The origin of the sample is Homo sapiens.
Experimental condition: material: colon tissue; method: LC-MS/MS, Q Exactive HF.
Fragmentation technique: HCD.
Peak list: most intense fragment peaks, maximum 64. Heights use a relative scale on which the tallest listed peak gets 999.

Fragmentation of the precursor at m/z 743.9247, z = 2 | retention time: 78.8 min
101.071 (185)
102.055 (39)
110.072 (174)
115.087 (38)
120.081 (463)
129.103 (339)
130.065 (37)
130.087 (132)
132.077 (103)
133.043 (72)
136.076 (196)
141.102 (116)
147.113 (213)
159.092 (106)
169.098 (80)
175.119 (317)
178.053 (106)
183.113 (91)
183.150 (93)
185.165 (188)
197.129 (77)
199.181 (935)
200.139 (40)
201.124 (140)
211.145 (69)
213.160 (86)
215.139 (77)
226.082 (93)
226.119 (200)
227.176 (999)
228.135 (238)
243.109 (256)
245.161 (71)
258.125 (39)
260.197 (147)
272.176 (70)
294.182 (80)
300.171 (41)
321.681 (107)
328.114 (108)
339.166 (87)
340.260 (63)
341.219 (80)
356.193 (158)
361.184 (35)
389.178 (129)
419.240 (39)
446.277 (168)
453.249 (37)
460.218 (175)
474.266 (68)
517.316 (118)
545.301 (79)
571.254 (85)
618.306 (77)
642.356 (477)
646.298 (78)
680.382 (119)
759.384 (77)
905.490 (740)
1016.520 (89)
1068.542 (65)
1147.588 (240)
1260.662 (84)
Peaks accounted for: 147.113: y1, 260.197: y2, 446.277: y3, 517.316: y4, 680.382: y5, 905.490: y7, 453.249: y7^2, 1147.588: y9, 227.176: b2, 340.260: b3, 129.103: y1-H2O, 130.087: y1-NH3, 1016.520: y8-NH3, 199.181: a2, 200.139: internal IN-CO, 226.119: internal QP, 228.135: internal IN, 243.109: internal NQ, 258.125: internal AW, 272.176: internal WL-CO, 300.171: internal WL, 341.219: internal LIN, 356.193: internal INQ, 460.218: internal PQYA, 646.298: internal PQYAW, 759.384: internal PQYAWL, 101.071: Imm-Q, 136.076: Imm-Y, 159.092: Imm-W
Best match: LLINQPQYAWLK
How sure: 99%
Competing matches: -
Calculated monoisotopic mass: 1485.8344 Da
Mass error: +0.3 ppm
Protein match: Alpha-aminoadipic semialdehyde dehydrogenase (ALDH7A1, P49419)
Neutral mass: 1485.835 Da